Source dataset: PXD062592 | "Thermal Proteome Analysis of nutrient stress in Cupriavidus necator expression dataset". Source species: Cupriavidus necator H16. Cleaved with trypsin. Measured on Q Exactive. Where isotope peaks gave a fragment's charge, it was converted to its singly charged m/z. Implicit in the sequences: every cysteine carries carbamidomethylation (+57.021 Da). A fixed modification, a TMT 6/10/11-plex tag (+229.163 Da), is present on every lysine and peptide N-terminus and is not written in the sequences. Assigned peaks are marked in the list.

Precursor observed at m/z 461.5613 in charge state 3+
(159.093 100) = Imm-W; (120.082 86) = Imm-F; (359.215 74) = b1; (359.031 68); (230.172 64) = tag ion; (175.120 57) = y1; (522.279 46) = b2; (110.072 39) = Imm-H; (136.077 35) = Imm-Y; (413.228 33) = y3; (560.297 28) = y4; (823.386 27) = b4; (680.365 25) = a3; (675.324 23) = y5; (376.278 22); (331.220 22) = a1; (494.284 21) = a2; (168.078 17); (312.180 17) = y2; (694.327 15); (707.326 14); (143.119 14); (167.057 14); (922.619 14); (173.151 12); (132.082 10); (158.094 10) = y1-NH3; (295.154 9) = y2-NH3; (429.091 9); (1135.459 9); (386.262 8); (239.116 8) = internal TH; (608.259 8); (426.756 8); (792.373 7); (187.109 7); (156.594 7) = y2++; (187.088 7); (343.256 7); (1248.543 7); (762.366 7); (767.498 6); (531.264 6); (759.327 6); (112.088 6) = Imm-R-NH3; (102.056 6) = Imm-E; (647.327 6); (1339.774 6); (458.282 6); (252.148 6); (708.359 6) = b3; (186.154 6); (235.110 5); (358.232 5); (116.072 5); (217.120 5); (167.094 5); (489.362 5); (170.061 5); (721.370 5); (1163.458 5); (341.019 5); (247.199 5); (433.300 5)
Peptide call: EYWDFTHR
Est. probability: 0.99
PTMs: only the fixed ones
Elemental formula: C62[13C]4H88N15[15N]O17
Theoretical neutral mass: 1381.6618 Da
Bond coverage: 7 of 7
Protein match: Adenosylhomocysteinase (ahcY, Q0KF25)
Location: 113-120
Organism: Cupriavidus necator
Observed mass: 1381.662 Da
Residues whose order the peaks leave open: none